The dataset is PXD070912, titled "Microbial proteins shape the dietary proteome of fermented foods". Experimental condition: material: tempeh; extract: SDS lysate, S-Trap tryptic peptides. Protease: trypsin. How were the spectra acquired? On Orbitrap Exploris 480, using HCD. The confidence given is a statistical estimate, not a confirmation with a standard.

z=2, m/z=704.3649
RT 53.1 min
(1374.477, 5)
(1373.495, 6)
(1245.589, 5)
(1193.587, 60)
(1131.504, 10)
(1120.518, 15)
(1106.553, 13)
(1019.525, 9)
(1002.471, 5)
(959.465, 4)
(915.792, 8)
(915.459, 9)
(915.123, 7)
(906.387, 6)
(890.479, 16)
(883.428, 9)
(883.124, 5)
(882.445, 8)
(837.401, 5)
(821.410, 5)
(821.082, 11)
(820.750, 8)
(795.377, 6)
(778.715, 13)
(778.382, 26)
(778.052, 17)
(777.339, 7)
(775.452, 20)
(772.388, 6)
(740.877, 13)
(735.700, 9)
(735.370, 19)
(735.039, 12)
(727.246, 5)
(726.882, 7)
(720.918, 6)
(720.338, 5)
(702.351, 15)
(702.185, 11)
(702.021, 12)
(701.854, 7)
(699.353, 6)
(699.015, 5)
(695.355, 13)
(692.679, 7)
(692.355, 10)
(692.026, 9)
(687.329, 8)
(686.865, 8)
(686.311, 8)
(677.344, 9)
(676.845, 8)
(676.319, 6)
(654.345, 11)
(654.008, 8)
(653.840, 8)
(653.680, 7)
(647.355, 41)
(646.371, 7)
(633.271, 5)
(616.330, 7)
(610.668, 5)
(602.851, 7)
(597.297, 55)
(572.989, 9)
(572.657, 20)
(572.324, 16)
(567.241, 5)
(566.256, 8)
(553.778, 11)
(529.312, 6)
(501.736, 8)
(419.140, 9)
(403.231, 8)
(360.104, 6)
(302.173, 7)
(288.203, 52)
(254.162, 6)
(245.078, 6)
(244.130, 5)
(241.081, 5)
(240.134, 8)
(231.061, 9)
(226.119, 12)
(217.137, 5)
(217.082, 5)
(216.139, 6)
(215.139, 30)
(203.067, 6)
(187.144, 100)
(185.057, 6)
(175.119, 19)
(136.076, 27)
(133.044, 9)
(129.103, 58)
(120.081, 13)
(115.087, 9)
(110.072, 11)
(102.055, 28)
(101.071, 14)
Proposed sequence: TISSEDKPFN[Deamidated]LR, probability 0.99
PTMs: deamidation on N10
Measured neutral mass: 1406.715 Da
Fragment matches: {"a2": 187.14, "y10": 1193.59, "y10(2+)": 597.30, "y2": 288.20, "y5": 647.36, "b2": 215.14, "E immonium": 102.06, "y6": 775.45, "y1": 175.12, "y7": 890.48, "b10": 1120.52, "y9": 1106.55, "F immonium": 120.08, "prec-H2O(2+)": 695.36, "y11(2+) 13C": 654.35, "y9(2+)": 553.78, "y8": 1019.53, "int SSED": 419.14, "y3": 403.23, "y11(2+)": 653.84, "b3": 302.17, "b6": 633.27}